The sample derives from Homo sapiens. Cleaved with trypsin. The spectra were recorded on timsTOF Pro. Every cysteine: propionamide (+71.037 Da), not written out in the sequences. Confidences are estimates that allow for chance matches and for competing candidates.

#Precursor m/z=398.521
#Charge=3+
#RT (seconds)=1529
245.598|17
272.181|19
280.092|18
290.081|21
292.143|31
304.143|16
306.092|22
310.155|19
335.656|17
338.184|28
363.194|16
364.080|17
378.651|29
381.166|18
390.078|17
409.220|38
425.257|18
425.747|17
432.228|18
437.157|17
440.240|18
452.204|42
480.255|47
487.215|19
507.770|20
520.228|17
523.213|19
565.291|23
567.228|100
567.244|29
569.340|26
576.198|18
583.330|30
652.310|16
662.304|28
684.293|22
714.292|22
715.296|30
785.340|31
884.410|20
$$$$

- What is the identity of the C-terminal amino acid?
  Lysine [K].

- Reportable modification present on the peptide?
  Negative.

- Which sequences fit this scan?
  ATHVAFDCMK
Confidence: 99%
Also possible: none

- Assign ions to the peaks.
  452.20 [y3 +CMK] | 567.23 [y4 +D] | 714.29 [y5 +F] | 785.34 [y6 +A] | 884.41 [y7 +V] | 310.16 [b3 +ATH] | 409.22 [b4 +V] | 480.26 [b5 +A] | 292.14 [b3-H2O] | 338.18 [int(THV)]

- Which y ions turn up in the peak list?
  y3, y4, y5, y6 and y7.

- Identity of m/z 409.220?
  At m/z 409.220: b4, corresponding to the first 4 residues (ATHV), charge 1+.